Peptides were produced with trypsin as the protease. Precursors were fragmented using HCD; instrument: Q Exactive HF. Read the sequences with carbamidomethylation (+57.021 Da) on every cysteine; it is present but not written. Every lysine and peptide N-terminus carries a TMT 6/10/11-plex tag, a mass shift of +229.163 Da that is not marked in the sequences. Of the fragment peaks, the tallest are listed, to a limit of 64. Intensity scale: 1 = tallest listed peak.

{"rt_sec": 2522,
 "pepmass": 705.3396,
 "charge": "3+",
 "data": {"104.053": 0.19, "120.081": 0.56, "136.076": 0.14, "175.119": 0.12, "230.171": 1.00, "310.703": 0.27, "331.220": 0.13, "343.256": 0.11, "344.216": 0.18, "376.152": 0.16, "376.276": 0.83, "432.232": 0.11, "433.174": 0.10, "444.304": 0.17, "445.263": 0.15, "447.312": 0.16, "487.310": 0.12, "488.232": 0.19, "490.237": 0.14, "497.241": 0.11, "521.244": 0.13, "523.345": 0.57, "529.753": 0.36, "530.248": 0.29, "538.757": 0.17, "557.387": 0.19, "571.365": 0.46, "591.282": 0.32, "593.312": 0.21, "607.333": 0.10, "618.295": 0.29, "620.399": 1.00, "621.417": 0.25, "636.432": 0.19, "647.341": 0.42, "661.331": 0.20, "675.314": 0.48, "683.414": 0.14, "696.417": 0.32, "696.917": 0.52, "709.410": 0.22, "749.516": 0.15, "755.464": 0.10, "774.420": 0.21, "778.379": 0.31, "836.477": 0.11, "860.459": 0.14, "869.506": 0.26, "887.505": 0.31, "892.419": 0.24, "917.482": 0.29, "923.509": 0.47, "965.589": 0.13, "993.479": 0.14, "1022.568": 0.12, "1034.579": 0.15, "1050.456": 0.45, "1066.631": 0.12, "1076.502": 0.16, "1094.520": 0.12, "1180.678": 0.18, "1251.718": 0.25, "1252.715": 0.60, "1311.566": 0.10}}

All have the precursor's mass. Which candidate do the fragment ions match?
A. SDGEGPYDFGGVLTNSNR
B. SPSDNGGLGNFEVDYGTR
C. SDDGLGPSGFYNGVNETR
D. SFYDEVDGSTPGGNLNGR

A

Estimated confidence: confident
What each peak is:
y1	175.119
y4	490.237
y5	591.282
y8	860.459
y9	917.482
b2	432.232
b4	618.295
b5	675.314
b8	1050.456
b11	1311.566
imm. F	120.081
imm. Y	136.076
tag ion	230.171
Further peaks fit a co-eluting peptide: GISCMNTTVSESPFK (3+), giving y1 376.276, b3 487.310, y2 523.345, y3 620.399, b4 647.341, b5 778.379, y5 836.477, b6 892.419, y6 923.509, y7 1022.568, b8 1094.520